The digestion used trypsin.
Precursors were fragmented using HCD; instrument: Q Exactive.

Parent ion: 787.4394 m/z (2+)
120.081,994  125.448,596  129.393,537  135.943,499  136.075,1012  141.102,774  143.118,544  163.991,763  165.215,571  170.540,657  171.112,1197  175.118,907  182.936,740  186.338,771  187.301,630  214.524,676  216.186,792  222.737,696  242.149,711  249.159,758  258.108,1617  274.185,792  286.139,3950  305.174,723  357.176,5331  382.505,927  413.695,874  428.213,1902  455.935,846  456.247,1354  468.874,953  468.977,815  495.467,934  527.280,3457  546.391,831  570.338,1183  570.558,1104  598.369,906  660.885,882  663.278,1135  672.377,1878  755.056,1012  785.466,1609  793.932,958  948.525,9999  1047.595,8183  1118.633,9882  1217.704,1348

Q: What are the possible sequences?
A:
* VADAVAVYLNAQIAR - 0.99

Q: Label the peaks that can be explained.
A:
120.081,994[?]  125.448,596[?]  129.393,537[?]  135.943,499[?]  136.075,1012[immonium Y]  141.102,774[?]  143.118,544[a2]  163.991,763[?]  165.215,571[?]  170.540,657[?]  171.112,1197[b2]  175.118,907[y1]  182.936,740[?]  186.338,771[?]  187.301,630[?]  214.524,676[?]  216.186,792[?]  222.737,696[?]  242.149,711[internal QI]  249.159,758[?]  258.108,1617[internal ADA]  274.185,792[?]  286.139,3950[b3]  305.174,723[?]  357.176,5331[b4]  382.505,927[?]  413.695,874[?]  428.213,1902[?]  455.935,846[?]  456.247,1354[b5]  468.874,953[?]  468.977,815[?]  495.467,934[?]  527.280,3457[b6]  546.391,831[?]  570.338,1183[?]  570.558,1104[?]  598.369,906[?]  660.885,882[?]  663.278,1135[?]  672.377,1878[y6]  755.056,1012[?]  785.466,1609[y7]  793.932,958[?]  948.525,9999[y8]  1047.595,8183[y9]  1118.633,9882[y10]  1217.704,1348[y11]

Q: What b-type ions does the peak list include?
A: b2, b3, b4, b5 and b6.

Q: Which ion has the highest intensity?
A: The ion y8 accounts for m/z 948.525: the last 8 residues (YLNAQIAR), charge 1+.

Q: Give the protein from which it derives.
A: Uroporphyrinogen decarboxylase (hemE, A0A2K8U868), residues 185 to 199.